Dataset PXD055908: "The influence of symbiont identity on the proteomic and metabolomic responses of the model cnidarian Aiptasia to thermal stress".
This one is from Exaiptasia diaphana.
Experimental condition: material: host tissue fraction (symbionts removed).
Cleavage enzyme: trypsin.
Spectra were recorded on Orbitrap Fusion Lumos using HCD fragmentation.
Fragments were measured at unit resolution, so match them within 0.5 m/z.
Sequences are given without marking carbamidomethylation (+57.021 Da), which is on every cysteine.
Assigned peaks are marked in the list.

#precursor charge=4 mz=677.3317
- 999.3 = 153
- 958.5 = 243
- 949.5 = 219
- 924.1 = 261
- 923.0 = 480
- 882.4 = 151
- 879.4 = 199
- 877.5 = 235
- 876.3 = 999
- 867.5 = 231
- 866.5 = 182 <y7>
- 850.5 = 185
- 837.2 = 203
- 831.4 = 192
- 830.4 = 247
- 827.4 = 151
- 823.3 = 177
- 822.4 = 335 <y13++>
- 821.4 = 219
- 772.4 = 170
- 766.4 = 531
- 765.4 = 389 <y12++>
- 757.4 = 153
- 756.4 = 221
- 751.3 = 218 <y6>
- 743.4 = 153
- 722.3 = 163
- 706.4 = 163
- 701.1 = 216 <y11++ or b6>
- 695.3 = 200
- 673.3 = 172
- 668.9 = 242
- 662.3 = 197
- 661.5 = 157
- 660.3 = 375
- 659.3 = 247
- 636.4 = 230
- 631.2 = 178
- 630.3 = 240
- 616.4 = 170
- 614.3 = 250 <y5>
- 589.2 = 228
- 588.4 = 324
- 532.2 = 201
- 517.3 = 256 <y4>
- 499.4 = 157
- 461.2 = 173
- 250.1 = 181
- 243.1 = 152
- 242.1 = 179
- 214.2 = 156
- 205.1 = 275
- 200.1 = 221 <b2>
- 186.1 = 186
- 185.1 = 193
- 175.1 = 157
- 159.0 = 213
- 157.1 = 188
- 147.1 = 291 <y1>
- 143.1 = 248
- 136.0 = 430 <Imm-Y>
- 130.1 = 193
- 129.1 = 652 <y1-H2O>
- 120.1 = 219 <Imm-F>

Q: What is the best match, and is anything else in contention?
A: AQKPFEDM[Oxidation]TIEEYLEDHPELKK, very strong

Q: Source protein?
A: ATP synthase subunit d, mitochondrial (A0A913XA91), residues 124 to 145.

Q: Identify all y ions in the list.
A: y1, y4, y5, y6, y7, y12 and y13.

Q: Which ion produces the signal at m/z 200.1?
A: m/z 200.1: b2, the first 2 residues (AQ), charge 1+.

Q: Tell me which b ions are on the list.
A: b2.